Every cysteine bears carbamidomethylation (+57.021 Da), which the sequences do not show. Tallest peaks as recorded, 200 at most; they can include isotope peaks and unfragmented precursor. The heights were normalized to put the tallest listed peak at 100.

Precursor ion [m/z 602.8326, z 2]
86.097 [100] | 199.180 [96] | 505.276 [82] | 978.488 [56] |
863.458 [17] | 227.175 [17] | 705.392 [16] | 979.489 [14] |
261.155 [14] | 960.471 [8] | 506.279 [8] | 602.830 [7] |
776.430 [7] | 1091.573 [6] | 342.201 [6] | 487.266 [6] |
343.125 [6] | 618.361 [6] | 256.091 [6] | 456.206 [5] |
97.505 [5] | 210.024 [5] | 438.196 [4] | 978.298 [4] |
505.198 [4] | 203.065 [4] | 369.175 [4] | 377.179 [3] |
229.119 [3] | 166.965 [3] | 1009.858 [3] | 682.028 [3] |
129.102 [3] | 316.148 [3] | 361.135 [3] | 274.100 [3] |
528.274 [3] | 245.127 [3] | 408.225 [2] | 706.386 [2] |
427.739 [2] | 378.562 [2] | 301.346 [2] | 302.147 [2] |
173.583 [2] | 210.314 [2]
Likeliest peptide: LIDSASLPFGGK (0.99)
Modified residues: none
Elemental formula: C55H89N13O17
Monoisotopic mass: 1203.6499 Da
Cleavages seen: 9 of 11
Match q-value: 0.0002
Precursor neutral mass: 1203.651 Da
Residues the ladder does not order: G10-K12
Explained peaks:
- 86.10: L/I immonium
- 129.10: y1-H2O
- 199.18: a2
- 203.07: internal-DS
- 227.18: b2
- 229.12: internal-ID
- 245.13: internal-PF
- 261.16: y3
- 302.15: internal-PFG
- 316.15: internal-IDS
- 342.20: b3
- 361.14: internal-DSAS
- 408.23: y4
- 505.28: y5
- 506.28: y5 iso1
- 602.83: p 2+
- 618.36: y6
- 705.39: y7
- 776.43: y8
- 863.46: y9
- 960.47: y10-H2O
- 978.49: y10
- 979.49: y10 iso1
- 1091.57: y11

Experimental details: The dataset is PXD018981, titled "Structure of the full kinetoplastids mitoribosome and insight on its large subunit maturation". Species in the dataset: Leishmania tarentolae and Trypanosoma cruzi cruzi. Enzyme used for proteolysis: trypsin. MS instrument: Q Exactive.